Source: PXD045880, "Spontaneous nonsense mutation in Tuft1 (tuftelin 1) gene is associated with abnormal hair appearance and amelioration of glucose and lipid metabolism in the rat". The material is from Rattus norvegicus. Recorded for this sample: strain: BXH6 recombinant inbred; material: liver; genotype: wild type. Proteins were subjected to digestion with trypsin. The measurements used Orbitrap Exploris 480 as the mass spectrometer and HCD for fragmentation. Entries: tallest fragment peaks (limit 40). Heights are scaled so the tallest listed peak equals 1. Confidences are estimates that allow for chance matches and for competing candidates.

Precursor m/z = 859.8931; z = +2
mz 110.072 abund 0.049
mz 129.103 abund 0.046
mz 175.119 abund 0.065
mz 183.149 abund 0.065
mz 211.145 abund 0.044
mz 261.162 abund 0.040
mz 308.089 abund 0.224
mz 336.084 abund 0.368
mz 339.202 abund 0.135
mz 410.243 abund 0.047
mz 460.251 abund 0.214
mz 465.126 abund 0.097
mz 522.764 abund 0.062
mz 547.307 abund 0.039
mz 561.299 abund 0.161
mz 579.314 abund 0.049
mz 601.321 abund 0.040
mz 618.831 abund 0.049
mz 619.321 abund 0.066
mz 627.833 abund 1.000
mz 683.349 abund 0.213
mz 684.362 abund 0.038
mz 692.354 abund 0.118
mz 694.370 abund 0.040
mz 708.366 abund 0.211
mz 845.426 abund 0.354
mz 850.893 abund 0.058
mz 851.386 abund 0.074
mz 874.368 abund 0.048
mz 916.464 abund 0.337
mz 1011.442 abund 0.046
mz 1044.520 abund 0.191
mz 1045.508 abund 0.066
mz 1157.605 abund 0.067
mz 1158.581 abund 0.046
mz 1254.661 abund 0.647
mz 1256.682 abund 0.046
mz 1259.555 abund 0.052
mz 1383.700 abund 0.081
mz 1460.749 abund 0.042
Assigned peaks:
ion	m/z
y1 +R	175.12
y4 +PTS	460.25
y5 +T	561.30
y6 +F	708.37
y7 +H	845.43
y8 +A	916.46
y9 +Q	1044.52
y9++	522.76
y10 +L	1157.61
y11 +P	1254.66
y11++	627.83
y12 +E	1383.70
y12++	692.35
b2 +C[Methylthio]W	336.08
b3 +E	465.13
y11-H2O++	618.83
y11-NH3++	619.32
y12-H2O++	683.35
a2	308.09
prec-H2O++	850.89
prec-NH3++	851.39
int. PL-CO	183.15
int. PL	211.15
int. PLQ	339.20
int. PLQA	410.24
int. PLQAHF	694.37
Imm-H	110.07
Possible peptides:
1) C[Methylthio]WEPLQAHFTPTSR (very strong)
Molecular formula: C76H111N21O21S2
Theoretical neutral mass: 1717.7705 Da
Cleavages seen: 10 of 13
Order not fixed by the main ion series: C1-W2, P11-S13